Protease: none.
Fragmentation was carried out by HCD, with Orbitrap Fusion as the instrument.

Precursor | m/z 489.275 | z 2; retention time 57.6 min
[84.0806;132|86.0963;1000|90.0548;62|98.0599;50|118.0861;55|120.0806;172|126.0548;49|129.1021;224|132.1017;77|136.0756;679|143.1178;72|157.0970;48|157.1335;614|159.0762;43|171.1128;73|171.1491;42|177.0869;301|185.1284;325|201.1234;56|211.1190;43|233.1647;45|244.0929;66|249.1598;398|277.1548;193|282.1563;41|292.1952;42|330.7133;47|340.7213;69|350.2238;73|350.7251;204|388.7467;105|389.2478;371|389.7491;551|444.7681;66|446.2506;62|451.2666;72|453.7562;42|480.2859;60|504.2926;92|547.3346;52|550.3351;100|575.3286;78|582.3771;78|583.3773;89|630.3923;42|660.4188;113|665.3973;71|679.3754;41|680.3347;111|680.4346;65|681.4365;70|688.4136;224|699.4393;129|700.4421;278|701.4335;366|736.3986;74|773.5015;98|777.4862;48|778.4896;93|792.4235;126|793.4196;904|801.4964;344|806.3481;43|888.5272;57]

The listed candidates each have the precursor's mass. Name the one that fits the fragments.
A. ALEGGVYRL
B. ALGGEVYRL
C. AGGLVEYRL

(B)
Number of matched b and y ions: 6 for A, 8 for B and 4 for C.

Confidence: 99%
Ions assigned: 86.0963 is imm L/I | 132.1017 is y1 | 136.0756 is imm Y | 157.1335 is a2 | 185.1284 is b2 | 244.0929 is int GGE | 451.2666 is y3 | 453.7562 is y8++ | 550.3351 is y4 | 679.3754 is y5 | 736.3986 is y6 | 793.4196 is y7
Probably co-isolated: YIARAILSA (2+), giving 90.0548 is y1 | 177.0869 is y2 | 277.1548 is b2 | 504.2926 is b4 | 575.3286 is b5 | 630.3923 is y6 | 688.4136 is b6 | 701.4335 is y7 | 801.4964 is b7 | 888.5272 is b8